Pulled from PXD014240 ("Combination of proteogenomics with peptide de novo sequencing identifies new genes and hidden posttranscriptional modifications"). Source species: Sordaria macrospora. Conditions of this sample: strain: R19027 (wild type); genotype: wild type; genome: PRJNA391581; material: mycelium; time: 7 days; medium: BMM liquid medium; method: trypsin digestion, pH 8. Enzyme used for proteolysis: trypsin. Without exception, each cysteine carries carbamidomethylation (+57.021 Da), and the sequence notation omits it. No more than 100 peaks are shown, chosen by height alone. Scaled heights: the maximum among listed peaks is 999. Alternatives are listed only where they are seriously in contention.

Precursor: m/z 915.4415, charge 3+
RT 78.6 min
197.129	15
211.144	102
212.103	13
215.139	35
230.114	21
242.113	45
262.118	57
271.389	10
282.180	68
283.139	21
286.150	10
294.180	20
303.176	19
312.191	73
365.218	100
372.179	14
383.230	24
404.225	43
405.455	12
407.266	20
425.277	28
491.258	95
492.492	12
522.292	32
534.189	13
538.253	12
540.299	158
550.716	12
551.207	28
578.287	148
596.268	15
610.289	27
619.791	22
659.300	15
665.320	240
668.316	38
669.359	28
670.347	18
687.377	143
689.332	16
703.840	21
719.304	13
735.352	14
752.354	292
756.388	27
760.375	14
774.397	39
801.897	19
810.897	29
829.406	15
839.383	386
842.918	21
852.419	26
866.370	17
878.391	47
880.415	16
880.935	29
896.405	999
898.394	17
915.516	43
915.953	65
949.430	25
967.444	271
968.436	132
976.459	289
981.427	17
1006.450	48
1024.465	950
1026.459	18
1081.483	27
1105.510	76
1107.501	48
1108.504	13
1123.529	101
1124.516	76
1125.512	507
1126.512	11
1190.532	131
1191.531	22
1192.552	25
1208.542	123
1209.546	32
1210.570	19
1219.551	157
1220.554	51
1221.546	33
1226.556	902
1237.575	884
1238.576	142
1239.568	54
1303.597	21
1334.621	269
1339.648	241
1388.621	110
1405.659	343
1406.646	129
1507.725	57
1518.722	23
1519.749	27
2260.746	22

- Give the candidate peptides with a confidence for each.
  PITLDFSSDFNPAITTGAGSSSSSTQR (confidence 99%)

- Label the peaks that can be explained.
  197.129 (internal-IT-H2O); 211.144 (b2+); 212.103 (internal-NP); 215.139 (internal-IT); 230.114 (internal-TQ); 262.118 (internal-FN); 282.180 (internal-PAI); 283.139 (internal-NPA); 286.150 (y2-NH3+); 294.180 (b3-H2O+); 303.176 (y2+); 312.191 (b3+); 383.230 (internal-PAIT); 404.225 (y3+); 407.266 (b4-H2O+); 425.277 (b4+); 491.258 (y4+); 522.292 (b5-H2O+); 540.299 (b5+); 578.287 (y5+); 665.320 (y6+); 669.359 (b6-H2O+); 687.377 (b6+); 752.354 (y7+); 756.388 (b7-H2O+); 774.397 (b7+); 839.383 (y8+); 878.391 (y9-H2O+); 896.405 (y9+); 949.430 (y10-H2O+); 967.444 (y10+); 976.459 (b9+); 1006.450 (y11-H2O+); 1024.465 (y11+); 1105.510 (b10-H2O+); 1107.501 (y12-H2O+); 1108.504 (y12-H2O+ 13C); 1123.529 (b10+); 1125.512 (y12+); 1126.512 (y12+ 13C); 1208.542 (y13-H2O+); 1209.546 (y13-H2O+ 13C); 1219.551 (b11-H2O+); 1220.554 (b11-H2O+ 13C); 1226.556 (y13+); 1237.575 (b11+); 1238.576 (b11+ 13C); 1334.621 (b12+); 1339.648 (y14+); 1388.621 (b13-NH3+); 1405.659 (b13+); 1507.725 (y16+)